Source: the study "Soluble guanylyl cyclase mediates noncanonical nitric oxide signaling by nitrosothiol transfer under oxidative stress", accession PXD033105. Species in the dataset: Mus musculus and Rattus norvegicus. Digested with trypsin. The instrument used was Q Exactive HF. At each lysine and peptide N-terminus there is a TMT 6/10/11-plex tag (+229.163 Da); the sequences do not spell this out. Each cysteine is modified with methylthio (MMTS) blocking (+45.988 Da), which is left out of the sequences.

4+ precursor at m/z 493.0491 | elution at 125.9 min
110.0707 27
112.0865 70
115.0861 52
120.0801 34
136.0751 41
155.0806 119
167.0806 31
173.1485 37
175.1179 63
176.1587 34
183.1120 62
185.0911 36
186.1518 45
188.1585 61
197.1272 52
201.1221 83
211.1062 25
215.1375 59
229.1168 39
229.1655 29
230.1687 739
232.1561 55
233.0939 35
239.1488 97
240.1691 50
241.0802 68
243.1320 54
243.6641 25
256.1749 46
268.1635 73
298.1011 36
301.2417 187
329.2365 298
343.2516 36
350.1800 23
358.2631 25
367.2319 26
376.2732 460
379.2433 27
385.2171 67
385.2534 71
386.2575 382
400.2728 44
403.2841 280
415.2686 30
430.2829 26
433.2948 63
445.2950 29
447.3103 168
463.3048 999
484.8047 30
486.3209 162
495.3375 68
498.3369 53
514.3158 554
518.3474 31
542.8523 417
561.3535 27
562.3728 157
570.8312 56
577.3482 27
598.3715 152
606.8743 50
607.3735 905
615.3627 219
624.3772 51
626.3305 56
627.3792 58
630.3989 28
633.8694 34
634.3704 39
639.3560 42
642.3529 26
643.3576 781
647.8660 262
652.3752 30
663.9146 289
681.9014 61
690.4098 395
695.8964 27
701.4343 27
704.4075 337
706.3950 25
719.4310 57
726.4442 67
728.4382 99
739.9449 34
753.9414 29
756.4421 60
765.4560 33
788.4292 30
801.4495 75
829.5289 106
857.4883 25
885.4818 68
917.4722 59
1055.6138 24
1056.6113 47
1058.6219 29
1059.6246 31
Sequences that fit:
- VGQEIEVRPGIVSK [firm]
PTMs: only the fixed ones | Monoisotopic mass: 1968.1774 Da | Matched intensity: 74% | Backbone bonds with an ion: 11 of 13 | Stretches of unproven order: V7-R8, P9-G10
What each peak is:
112.09  imm R-17
155.08  int. PG
201.12  int. EV-28
211.11  int. EV-18
215.14  int. EI-28
229.12  int. EV
230.17  cleaved tag
232.16  y2^2
243.13  int. EI
256.17  int. VR
268.16  int. PGI
301.24  a1
329.24  b1
358.26  a2
367.23  int. PGIV
376.27  y1
385.22  int. EVR
386.26  b2
415.27  y6^2
445.30  y2-18
463.30  y2
484.80  y7-17^2
486.32  a3
514.32  b3
542.85  y8^2
562.37  y3
570.83  b8^2
598.37  y9-18^2
607.37  y9^2
615.36  a4
626.33  b4-17
639.36  b10-17^2
643.36  b4
647.87  b10^2
663.91  y10^2
695.90  b11-17^2
704.41  b11^2
719.43  y11-18^2
728.44  y11^2
753.94  b12^2
756.44  b5
829.53  y6
857.49  a6
885.48  b6